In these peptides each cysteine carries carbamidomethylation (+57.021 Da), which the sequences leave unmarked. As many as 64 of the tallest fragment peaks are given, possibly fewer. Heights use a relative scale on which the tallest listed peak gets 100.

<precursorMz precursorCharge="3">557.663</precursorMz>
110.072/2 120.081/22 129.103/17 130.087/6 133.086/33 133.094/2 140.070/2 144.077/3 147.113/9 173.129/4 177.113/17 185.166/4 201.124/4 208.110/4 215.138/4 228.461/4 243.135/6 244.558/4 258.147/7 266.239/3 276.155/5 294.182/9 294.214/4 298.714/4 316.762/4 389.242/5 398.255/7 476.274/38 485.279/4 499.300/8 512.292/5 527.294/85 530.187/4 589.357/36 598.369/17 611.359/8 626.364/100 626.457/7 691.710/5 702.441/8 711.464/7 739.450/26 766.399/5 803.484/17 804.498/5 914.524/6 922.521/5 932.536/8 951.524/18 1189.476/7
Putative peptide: RLQEVIETLLSLEK [confident]
PTMs: none
Elemental formula: C74H131N19O24
Theoretical neutral mass: 1669.9614 Da
Explained intensity: 71%
Protein match: 26S proteasome non-ATPase regulatory subunit 12 (PSMD12, O00232)
Neutral mass: 1669.967 Da
Residues the ladder does not order: R1-Q3
Labelled peaks:
| m/z | ion |
|---|---|
| 129.103 | y1-H2O |
| 130.087 | y1-NH3 |
| 147.113 | y1 |
| 173.129 | int LS-CO |
| 201.124 | int LS |
| 215.138 | int TL |
| 243.135 | int IE |
| 258.147 | y2-H2O |
| 276.155 | y2 |
| 389.242 | y3 |
| 398.255 | b3 |
| 476.274 | y4 |
| 485.279 | b8^2+ |
| 499.300 | a4 |
| 527.294 | b4 |
| 589.357 | y5 |
| 598.369 | a5 |
| 626.364 | b5 |
| 702.441 | y6 |
| 739.450 | b6 |
| 803.484 | y7 |
| 914.524 | y8-H2O |
| 932.536 | y8 |
| 951.524 | b8-H2O |

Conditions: organism=Homo sapiens. Fragmentation technique: HCD.